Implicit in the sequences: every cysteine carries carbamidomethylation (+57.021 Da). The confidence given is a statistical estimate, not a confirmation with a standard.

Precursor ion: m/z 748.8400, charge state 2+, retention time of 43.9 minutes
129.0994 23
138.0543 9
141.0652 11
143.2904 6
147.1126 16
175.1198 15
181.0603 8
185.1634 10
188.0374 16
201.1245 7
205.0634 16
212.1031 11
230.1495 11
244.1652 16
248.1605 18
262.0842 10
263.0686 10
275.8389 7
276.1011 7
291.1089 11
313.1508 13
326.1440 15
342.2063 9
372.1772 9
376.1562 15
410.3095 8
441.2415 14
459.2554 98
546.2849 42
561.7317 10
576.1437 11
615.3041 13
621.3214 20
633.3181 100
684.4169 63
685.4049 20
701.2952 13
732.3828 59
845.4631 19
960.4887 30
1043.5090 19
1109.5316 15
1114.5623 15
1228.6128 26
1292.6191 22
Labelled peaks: y1+ (147.1126), y2+ (248.1605), y4+ (459.2554), y5+ (546.2849), y6+ (633.3181), y7+ (732.3828), y8+ (845.4631), y9+ (960.4887), y13+ (1292.6191), b2+ (205.0634), b3+ (262.0842), y2-H2O+ (230.1495), y4-H2O+ (441.2415), y6-H2O+ (615.3041), y13-CH4SO+ (1228.6128), b2-CH4SO+ (141.0652), b5-CH4SO+ (326.1440), internal-PN (212.1031), internal-M(+15.99)D (263.0686), internal-GAM(+15.99) (276.1011), internal-PNT (313.1508)
Likeliest peptide: GM(+15.99)GGAM(+15.99)DLVSSPNTK (confidence 0.99)
Chemical formula: C59H101N17O24S2
Mass error: +0.5 ppm
Matched intensity: 61%
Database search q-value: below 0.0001
Protein match: Succinyl-CoA:3-ketoacid-coenzyme A transferase (g.39555, A0A1B6GFN6)
Stretches of unproven order: G1-M2, G4-M6, P12-N13

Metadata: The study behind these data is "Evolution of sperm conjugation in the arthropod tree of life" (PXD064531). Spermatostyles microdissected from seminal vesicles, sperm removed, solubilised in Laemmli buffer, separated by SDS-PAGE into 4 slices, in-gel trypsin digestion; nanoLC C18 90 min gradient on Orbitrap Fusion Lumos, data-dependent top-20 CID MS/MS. Digest: trypsin. Instrument = Orbitrap Fusion Lumos.